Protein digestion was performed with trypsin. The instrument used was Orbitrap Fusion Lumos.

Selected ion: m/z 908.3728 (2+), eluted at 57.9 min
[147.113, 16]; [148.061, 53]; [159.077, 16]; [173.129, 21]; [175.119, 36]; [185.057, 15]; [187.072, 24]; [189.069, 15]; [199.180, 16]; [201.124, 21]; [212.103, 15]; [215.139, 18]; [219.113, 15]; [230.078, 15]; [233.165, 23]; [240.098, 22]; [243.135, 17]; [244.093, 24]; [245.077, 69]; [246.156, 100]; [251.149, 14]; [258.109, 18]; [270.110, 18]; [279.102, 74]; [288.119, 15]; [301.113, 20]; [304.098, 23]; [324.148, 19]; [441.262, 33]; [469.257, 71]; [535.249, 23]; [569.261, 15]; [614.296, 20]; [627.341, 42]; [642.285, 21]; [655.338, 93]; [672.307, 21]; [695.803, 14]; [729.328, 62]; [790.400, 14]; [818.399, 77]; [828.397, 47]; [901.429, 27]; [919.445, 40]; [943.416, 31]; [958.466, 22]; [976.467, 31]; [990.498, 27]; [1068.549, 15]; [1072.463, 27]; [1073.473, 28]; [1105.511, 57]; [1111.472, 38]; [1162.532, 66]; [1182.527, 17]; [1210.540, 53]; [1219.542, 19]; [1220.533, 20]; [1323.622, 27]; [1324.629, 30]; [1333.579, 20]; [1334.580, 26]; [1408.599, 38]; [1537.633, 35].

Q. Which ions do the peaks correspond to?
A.
148.061 → y1 +E
279.102 → y2 +M
219.113 → b2 +AF
469.257 → b4 +LH
655.338 → b5 +W
818.399 → b6 +Y
919.445 → b7 +T
976.467 → b8 +G
1105.511 → b9 +E
1162.532 → b10 +G
1408.599 → b12 +MD
1537.633 → b13 +E
901.429 → b7-18
958.466 → b8-18
695.803 → b12-18^2+
441.262 → a4
627.341 → a5
790.400 → a6
244.093 → internal GEG
270.110 → internal TGE-18
288.119 → internal TGE
304.098 → internal GMD

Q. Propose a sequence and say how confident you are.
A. AFLHWYTGEGMDEME
Assignment confidence: very high, 99%

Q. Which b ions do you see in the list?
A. b2, b4, b5, b6, b7, b8, b9, b10, b12 and b13.

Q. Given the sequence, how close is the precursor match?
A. m/z calculated: 908.3713. Resulting error: +1.7 ppm.